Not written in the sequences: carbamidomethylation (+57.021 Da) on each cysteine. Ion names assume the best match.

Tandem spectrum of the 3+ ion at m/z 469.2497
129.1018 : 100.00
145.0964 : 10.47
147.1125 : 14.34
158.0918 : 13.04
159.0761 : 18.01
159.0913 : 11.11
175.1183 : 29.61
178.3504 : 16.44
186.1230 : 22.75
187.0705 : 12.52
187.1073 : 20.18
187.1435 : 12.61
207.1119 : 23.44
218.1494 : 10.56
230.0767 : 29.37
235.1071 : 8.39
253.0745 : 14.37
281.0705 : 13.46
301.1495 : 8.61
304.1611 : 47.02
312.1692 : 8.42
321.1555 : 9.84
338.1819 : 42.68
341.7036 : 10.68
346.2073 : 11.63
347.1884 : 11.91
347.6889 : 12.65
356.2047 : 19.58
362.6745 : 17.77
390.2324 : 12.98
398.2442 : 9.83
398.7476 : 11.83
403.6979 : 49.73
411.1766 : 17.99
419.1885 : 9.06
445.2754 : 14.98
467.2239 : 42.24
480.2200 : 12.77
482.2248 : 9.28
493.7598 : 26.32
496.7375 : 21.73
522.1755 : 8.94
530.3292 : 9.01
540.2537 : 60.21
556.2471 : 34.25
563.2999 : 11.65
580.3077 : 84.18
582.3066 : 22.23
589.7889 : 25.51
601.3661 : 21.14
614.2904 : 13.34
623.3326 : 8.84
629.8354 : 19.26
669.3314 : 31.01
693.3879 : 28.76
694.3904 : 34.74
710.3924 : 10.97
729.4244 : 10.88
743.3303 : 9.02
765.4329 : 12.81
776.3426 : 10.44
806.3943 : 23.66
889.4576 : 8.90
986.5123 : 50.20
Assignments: 147.11 y1+ +K | 218.15 y2+ +A | 346.21 y3+ +Q | 445.28 y4+ +V | 889.46 y8+ | 986.51 y9+ +P | 493.76 y9++ | 629.84 y12++ +SGK | 235.11 b2+ +FS | 129.10 y1-H2O+ | 301.15 b6-NH3++ | 207.11 a2+
Possible peptides:
1. FSGKPTEDVVQAK | 90%
PTMs: none
Elemental formula: C62H100N16O21
Precursor error: +1.7 ppm
Intensity explained: 22%
Bonds covered: 8 of 12
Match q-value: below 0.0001
Neutral mass: 1404.727 Da
Order not shown by the fragments: G3-K4, T6-V9
Probable second peptide in the scan: KKNPGNALLEYR, charge 3, m/z 468.27; its peaks: 175.12 y1+ | 338.18 y2+ | 467.22 y3+ | 580.31 y4+ | 693.39 y5+ | 710.39 b7+

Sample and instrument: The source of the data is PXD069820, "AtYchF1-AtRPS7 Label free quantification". Species: Arabidopsis thaliana. Digest: trypsin. MS/MS on Orbitrap Fusion Lumos, fragmentation by HCD.